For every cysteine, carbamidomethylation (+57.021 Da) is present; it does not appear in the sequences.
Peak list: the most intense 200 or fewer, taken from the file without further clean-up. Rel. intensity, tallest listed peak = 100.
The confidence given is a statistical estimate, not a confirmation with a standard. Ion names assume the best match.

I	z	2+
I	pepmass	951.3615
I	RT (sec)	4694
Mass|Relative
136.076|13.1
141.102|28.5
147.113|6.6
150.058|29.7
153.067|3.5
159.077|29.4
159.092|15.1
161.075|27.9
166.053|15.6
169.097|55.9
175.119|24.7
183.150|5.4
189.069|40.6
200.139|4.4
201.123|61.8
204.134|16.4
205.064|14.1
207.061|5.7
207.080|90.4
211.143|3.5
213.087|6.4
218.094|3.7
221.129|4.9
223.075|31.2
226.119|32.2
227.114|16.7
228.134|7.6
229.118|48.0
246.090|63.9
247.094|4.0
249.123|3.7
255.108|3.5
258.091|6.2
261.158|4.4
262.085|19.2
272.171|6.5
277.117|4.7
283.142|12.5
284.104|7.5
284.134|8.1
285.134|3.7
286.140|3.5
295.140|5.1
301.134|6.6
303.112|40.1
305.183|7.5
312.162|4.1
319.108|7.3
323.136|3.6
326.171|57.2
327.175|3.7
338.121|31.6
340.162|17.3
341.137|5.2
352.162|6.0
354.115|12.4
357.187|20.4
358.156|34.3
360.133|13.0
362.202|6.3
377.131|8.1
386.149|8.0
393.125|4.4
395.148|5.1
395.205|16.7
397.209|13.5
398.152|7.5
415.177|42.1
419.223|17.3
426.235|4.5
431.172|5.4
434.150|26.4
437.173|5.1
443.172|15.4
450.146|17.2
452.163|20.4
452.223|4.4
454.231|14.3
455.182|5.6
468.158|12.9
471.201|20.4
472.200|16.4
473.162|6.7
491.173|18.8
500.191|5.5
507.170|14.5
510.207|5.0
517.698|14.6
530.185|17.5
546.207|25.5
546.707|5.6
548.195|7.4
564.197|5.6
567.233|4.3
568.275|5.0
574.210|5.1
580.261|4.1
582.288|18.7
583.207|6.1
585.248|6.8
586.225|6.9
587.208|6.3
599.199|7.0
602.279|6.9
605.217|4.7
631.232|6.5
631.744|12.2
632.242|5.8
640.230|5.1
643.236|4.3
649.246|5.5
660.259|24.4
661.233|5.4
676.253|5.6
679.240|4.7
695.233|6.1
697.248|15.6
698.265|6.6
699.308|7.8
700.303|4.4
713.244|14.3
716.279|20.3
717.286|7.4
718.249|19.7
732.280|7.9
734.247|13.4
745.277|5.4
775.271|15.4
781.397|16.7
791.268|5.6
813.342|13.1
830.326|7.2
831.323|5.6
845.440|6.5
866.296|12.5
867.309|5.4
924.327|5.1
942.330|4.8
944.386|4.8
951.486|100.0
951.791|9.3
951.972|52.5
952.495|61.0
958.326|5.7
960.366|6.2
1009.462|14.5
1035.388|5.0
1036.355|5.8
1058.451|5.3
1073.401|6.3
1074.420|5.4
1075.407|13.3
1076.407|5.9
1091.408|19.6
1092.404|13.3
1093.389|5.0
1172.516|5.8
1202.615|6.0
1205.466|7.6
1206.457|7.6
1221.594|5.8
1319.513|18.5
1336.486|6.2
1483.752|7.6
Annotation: 150.058: y1, 207.080: y2, 338.121: y3, 452.163: y5, 583.207: y6, 640.230: y7, 697.248: y8, 942.330: y11, 229.118: b2, 326.171: b3, 397.209: b4, 454.231: b5, 568.275: b7, 699.308: b8, 1205.466: b14, 1319.513: b16, 189.069: y2-H2O, 377.131: y4-H2O, 201.123: a2, 426.235: a5, 226.119: PAG internal, 246.090: GGM internal, 262.085: GGM[Oxidation] internal, 283.142: PAGG internal, 303.112: GGGM internal, 319.108: GGM[Oxidation]G internal, 340.162: PAGGG internal, 393.125: MGGM[Oxidation] internal, 471.201: PAGGGM internal, 247.094: GGM internal iso1, 327.175: b3 iso1
Peptide call: DLPAGGGMGGM[Oxidation]GGMGGMGGMGM - tentative; alternatively DLPAGGGMGGMGGM[Oxidation]GGMGGMGM - tentative
These differ only in where the modification sits.
Source protein: Chaperonin GroEL 2 (groEL2, Q1D2S1)
Neutral mass: 1900.708 Da

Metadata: Sample from Myxococcus xanthus DK 1622. Sample conditions: strain: DK1622 derivative. Digest: trypsin. Note that the instrument was Q Exactive.